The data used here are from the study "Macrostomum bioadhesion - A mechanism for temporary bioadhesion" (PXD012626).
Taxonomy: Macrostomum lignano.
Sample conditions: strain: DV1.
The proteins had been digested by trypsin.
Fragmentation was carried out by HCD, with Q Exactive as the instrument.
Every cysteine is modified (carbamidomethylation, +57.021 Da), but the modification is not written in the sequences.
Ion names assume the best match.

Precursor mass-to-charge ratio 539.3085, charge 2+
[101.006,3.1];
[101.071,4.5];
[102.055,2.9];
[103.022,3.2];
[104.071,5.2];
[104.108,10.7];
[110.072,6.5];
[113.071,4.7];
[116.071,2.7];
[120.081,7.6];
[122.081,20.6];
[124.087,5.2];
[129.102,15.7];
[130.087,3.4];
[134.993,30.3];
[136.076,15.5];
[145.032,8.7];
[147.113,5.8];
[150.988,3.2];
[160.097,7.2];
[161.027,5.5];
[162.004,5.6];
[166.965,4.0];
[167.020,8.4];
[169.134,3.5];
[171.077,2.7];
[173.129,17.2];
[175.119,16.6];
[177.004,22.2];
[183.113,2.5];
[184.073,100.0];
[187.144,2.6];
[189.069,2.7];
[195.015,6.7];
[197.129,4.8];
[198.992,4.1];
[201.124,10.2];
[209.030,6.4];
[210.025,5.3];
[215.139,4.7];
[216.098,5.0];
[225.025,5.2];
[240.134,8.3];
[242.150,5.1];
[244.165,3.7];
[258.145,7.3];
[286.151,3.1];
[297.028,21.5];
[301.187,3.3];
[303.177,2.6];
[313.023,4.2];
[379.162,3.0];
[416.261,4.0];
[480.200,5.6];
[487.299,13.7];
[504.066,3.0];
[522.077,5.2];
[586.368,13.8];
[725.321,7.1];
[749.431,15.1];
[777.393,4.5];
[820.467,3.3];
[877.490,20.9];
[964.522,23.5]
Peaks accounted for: 175.119 (y1 +R), 303.177 (y2 +Q), 416.261 (y3 +I), 487.299 (y4 +A), 586.368 (y5 +V), 749.431 (y6 +Y), 820.467 (y7 +A), 877.490 (y8 +G), 964.522 (y9 +S), 201.124 (b2 +IS), 258.145 (b3 +G), 286.151 (y2-NH3), 183.113 (b2-H2O), 240.134 (b3-H2O), 173.129 (a2), 216.098 (SGA internal), 379.162 (SGAY internal), 101.071 (imm. Q), 136.076 (imm. Y)
Assignment: ISGAYVAIQR
How sure: very high
PTMs: none
Molecular formula: C48H80N14O14
Calculated mass: 1076.5978 Da
Precursor mass error: +4.3 ppm
Intensity explained: 32%
Cleavages seen: 9 of 9
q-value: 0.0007
Measured neutral mass: 1076.602 Da